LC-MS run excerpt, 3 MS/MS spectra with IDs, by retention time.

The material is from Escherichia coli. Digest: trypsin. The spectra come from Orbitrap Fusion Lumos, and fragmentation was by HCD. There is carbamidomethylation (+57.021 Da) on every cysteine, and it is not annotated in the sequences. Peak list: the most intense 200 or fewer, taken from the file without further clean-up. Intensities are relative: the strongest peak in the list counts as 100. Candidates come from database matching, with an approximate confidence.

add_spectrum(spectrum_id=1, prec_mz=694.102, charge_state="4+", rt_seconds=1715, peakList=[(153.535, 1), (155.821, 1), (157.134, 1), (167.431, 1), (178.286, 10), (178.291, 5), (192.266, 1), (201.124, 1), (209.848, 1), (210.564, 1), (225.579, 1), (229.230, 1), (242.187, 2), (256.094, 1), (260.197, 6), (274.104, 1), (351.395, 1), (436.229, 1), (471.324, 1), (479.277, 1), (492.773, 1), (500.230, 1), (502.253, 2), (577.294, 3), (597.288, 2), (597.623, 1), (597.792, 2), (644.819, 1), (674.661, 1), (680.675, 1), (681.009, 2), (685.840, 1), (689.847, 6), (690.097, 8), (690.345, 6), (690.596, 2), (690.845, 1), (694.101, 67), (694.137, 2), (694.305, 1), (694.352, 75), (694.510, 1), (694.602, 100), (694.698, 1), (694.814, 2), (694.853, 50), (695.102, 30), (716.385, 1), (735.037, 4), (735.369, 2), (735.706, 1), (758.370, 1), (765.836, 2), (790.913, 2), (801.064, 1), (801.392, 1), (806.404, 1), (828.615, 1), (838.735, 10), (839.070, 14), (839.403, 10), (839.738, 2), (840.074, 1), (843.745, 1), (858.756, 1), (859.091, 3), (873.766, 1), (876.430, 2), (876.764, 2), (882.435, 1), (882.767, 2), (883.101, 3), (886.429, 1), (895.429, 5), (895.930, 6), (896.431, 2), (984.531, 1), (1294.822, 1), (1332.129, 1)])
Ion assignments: y2-H2O = 242.187, y2 = 260.197, b8 2+ = 436.229, b9 2+ = 492.773, internal MRPD = 500.230, y10 2+ = 597.288, y10 2+ M+1 = 597.792, b18 3+ = 680.675, b18 3+ M+1 = 681.009, precursor-NH3 4+ = 689.847, precursor-NH3 4+ M+1 = 690.097, precursor-NH3 4+ M+2 = 690.345, precursor-NH3 4+ M+3 = 690.596, precursor 4+ = 694.101, precursor 4+ M+1 = 694.352, precursor 4+ M+2 = 694.602, precursor 4+ M+3 = 694.853, b7 = 758.370, b14 2+ = 790.913, b22 3+ = 838.735, b22 3+ M+1 = 839.070, b22 3+ M+2 = 839.403, b22 3+ M+3 = 839.738, y22 3+ = 858.756, y22 3+ M+1 = 859.091, b23 3+ = 876.430, b23 3+ M+1 = 876.764, y23 3+ = 882.435, y23 3+ M+1 = 882.767, y23 3+ M+2 = 883.101, y15-H2O 2+ = 886.429, y15 2+ = 895.429, y15 2+ M+1 = 895.930, y15 2+ M+2 = 896.431, b9 = 984.531
Candidates, best first:
1. KAEGKEDLIPMRPDHGHQMLDDLK: probable
Modified residues: none
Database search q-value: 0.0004
Neutral mass: 2772.379 Da
Order not fixed by the main ion series: E3-D7, P10-D14, H15-Q18, M19-D22

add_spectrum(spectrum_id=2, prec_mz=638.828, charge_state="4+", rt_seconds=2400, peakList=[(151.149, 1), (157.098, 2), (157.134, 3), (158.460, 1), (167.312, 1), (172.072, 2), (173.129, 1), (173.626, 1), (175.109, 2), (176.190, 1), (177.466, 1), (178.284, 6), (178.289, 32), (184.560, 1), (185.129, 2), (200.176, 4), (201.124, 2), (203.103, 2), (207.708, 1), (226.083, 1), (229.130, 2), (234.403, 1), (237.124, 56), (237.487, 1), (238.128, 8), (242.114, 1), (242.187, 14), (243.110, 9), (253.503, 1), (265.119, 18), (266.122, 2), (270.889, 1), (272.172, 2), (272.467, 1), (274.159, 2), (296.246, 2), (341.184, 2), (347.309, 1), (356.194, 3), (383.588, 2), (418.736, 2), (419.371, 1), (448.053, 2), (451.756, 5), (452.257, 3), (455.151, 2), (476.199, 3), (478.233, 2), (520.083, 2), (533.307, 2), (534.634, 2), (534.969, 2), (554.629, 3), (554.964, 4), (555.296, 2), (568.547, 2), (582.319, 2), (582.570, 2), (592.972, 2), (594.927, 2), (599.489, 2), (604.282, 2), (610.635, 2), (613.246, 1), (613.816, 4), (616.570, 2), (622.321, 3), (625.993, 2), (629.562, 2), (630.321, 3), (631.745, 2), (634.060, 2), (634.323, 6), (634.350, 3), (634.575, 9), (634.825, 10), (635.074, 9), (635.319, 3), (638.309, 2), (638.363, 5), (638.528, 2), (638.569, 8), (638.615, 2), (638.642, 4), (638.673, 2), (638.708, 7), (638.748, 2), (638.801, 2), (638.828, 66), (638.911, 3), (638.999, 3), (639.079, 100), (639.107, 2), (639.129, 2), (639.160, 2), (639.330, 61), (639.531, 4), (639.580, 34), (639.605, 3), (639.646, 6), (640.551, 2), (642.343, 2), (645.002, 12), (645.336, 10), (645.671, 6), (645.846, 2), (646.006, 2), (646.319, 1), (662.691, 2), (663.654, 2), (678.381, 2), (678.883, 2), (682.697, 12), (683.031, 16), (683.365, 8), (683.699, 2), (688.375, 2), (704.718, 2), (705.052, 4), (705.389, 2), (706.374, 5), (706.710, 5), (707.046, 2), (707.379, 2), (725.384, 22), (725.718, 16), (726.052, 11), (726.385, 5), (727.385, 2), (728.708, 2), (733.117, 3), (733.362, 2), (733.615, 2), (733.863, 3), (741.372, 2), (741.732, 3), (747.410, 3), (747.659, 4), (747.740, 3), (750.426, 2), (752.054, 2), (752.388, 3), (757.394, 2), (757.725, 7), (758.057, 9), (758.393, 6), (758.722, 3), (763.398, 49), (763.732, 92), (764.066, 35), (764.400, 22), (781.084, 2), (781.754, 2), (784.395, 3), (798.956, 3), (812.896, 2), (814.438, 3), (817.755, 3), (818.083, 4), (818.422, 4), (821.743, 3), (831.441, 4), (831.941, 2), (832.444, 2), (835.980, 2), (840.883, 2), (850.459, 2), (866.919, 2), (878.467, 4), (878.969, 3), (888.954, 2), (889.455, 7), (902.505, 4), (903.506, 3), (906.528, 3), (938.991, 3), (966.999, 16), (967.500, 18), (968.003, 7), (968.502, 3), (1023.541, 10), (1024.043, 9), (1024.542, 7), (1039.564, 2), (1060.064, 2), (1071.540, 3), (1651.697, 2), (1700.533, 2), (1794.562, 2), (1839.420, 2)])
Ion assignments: internal GV = 157.098, internal AL-CO = 157.134, internal NG = 172.072, internal AL = 185.129, y2-NH3 = 201.124, a2 = 237.124, a2 M+1 = 238.128, internal NGA = 243.110, b2 = 265.119, b2 M+1 = 266.122, internal NGAL = 356.194, y8 2+ = 451.756, y8 2+ M+1 = 452.257, y4 = 478.233, y14 3+ = 554.629, y14 3+ M+1 = 554.964, y14 3+ M+2 = 555.296, y15 3+ = 592.972, y16 3+ = 625.993, precursor-H2O 4+ = 634.323, precursor-NH3 4+ = 634.575, precursor-NH3 4+ M+1 = 634.825, precursor-NH3 4+ M+2 = 635.074, precursor 4+ = 638.828, precursor 4+ M+1 = 639.079, y17 3+ = 645.002, y17 3+ M+1 = 645.336, y17 3+ M+2 = 645.671, y17 3+ M+3 = 646.006, y18 3+ = 682.697, y18 3+ M+1 = 683.031, y18 3+ M+2 = 683.365, y18 3+ M+3 = 683.699, y12 2+ = 706.374, y20 3+ = 725.384, y20 3+ M+1 = 725.718, y20 3+ M+2 = 726.052, y20 3+ M+3 = 726.385, y21 3+ = 763.398, y21 3+ M+1 = 763.732, y21 3+ M+2 = 764.066, y21 3+ M+3 = 764.400, y22 3+ = 817.755, y22 3+ M+1 = 818.083, y22 3+ M+2 = 818.422, y14 2+ = 831.441, y14 2+ M+1 = 831.941, y14 2+ M+2 = 832.444, y15 2+ = 888.954, y8 = 902.505, y8 M+1 = 903.506, y17 2+ = 966.999, y17 2+ M+1 = 967.500, y17 2+ M+2 = 968.003, y17 2+ M+3 = 968.502, y18 2+ = 1023.541, y18 2+ M+1 = 1024.043, y18 2+ M+2 = 1024.542, y9 = 1039.564
Candidates, best first:
1. TYNGALGVDIHEKDHPTILEMAK: secure
Modified residues: none
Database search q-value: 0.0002
Neutral mass: 2551.283 Da
Order not fixed by the main ion series: G4-A5, I10-H11, E12-D14, P16-L19, E20-K23

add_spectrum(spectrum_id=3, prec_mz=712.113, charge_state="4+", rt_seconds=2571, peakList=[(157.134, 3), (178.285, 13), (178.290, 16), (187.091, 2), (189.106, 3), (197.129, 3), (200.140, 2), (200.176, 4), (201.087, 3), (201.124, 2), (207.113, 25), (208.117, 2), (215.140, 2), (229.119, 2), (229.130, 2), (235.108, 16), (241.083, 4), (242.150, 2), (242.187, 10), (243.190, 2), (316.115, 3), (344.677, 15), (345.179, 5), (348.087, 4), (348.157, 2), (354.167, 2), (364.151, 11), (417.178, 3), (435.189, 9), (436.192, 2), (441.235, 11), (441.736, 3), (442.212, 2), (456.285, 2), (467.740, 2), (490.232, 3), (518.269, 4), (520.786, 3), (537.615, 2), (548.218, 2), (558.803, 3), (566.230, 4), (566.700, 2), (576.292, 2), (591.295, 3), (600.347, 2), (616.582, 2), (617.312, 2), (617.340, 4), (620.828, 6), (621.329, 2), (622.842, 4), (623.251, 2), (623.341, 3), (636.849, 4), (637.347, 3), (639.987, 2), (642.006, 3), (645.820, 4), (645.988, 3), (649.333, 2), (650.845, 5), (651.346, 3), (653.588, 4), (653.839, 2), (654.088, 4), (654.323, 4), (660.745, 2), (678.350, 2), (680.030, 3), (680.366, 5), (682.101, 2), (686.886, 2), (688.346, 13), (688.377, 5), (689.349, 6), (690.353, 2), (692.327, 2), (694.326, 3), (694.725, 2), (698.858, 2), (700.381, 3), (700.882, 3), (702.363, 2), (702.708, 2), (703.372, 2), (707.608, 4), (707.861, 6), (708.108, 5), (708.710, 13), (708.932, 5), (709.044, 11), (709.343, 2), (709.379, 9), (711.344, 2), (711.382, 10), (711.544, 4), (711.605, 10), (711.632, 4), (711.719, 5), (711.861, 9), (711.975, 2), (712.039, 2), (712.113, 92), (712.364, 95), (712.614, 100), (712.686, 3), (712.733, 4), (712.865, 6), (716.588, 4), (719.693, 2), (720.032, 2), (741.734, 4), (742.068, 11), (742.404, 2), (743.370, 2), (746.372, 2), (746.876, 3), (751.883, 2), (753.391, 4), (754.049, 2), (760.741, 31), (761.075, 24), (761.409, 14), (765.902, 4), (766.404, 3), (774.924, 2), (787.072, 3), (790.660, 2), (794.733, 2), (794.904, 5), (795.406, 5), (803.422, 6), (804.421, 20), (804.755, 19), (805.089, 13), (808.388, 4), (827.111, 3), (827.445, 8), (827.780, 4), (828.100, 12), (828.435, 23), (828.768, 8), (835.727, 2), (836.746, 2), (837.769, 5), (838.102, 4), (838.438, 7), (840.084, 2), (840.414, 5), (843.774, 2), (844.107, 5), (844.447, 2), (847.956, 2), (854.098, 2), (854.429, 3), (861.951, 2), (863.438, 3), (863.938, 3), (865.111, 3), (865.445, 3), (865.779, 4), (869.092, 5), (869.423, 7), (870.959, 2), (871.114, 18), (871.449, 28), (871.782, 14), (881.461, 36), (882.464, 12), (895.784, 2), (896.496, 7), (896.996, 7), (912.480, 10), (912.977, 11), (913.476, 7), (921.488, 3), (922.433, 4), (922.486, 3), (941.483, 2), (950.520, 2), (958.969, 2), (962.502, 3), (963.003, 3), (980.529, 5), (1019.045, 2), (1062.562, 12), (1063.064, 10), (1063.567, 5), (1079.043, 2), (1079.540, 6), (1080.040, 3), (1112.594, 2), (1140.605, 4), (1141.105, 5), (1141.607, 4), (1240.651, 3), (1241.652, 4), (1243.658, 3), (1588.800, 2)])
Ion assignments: internal VP = 197.129, internal EA = 201.087, internal SL = 201.124, a2 = 207.113, a2 M+1 = 208.117, b2 = 235.108, internal FEA = 348.157, b3 = 364.151, b4-H2O = 417.178, b4 = 435.189, b4 M+1 = 436.192, y8 2+ = 441.235, y8 2+ M+1 = 441.736, b5-H2O = 548.218, b5 = 566.230, y11 2+ = 620.828, y23 4+ = 621.329, b6 = 623.251, y17 3+ = 642.006, y24 4+ = 653.588, y24 4+ M+1 = 653.839, y24 4+ M+2 = 654.088, y25 4+ = 690.353, precursor-H2O 4+ = 707.608, precursor-NH3 4+ = 707.861, precursor-NH3 4+ M+1 = 708.108, y19 3+ = 708.710, y19 3+ M+1 = 709.044, y19 3+ M+2 = 709.379, precursor 4+ = 712.113, precursor 4+ M+1 = 712.364, precursor 4+ M+2 = 712.614, precursor 4+ M+3 = 712.865, y20 3+ = 741.734, b14 2+ = 746.372, b14 2+ M+1 = 746.876, y21 3+ = 760.741, y21 3+ M+1 = 761.075, y21 3+ M+2 = 761.409, y14 2+ = 794.904, y14 2+ M+1 = 795.406, y22 3+ = 804.421, y22 3+ M+1 = 804.755, y22 3+ M+2 = 805.089, y23 3+ = 828.100, y23 3+ M+1 = 828.435, y23 3+ M+2 = 828.768, y15 2+ = 863.438, y15 2+ M+1 = 863.938, y24 3+ = 871.114, y24 3+ M+1 = 871.449, y24 3+ M+2 = 871.782, y8 = 881.461, y8 M+1 = 882.464, b9 = 922.433, y17 2+ = 962.502, y17 2+ M+1 = 963.003, y9 = 980.529, y18 2+ = 1019.045, y19 2+ = 1062.562, y19 2+ M+1 = 1063.064, y19 2+ M+2 = 1063.567, y21 2+ = 1140.605, y21 2+ M+1 = 1141.105, y21 2+ M+2 = 1141.607, y11 = 1240.651, y23 2+ = 1241.652, y14 = 1588.800
Candidates, best first:
1. SFEAMGVSLVVHPHNPYVPTSHANVR: secure
Modified residues: none
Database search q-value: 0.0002
Neutral mass: 2844.423 Da
Order not fixed by the main ion series: P13-H14, P16-Y17, P19-R26